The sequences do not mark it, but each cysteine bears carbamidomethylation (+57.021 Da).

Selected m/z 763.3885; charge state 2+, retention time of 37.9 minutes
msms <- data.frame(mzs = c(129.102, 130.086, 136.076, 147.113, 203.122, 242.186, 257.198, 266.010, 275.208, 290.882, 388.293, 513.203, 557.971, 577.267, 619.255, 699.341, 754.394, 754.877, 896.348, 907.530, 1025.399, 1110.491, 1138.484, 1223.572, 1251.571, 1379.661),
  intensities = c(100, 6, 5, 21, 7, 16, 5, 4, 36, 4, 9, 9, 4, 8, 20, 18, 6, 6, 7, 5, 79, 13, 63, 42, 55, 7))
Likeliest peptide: SMREDGGYEIIKK
P(correct): 99%
Modifications: none
Explained intensity: 89%
Bond coverage: 5 of 12
Source protein: Glutamine synthetase (LOC101261030, A0A3Q7GIP0)
Location: 256-268
Neutral mass: 1524.762 Da
Fragment assignments: 129.102 is y1-H2O; 130.086 is y1-NH3; 136.076 is immonium Y; 147.113 is y1; 242.186 is internal IK; 257.198 is y2-H2O; 275.208 is y2; 388.293 is y3; 513.203 is b9(2+); 619.255 is b5; 754.877 is p-NH3(2+); 907.530 is y8; 1025.399 is b9; 1110.491 is a10; 1138.484 is b10; 1223.572 is a11; 1251.571 is b11; 1379.661 is b12

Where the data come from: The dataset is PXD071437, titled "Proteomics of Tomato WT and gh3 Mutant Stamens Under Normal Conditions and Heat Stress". Organism(s): Solanum lycopersicum. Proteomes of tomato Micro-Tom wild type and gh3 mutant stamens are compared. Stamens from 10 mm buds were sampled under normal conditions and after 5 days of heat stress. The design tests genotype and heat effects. The sample: strain: Micro-Tom; material: stamens from 10 mm floral buds. The protease here was trypsin. Data were collected on Q Exactive.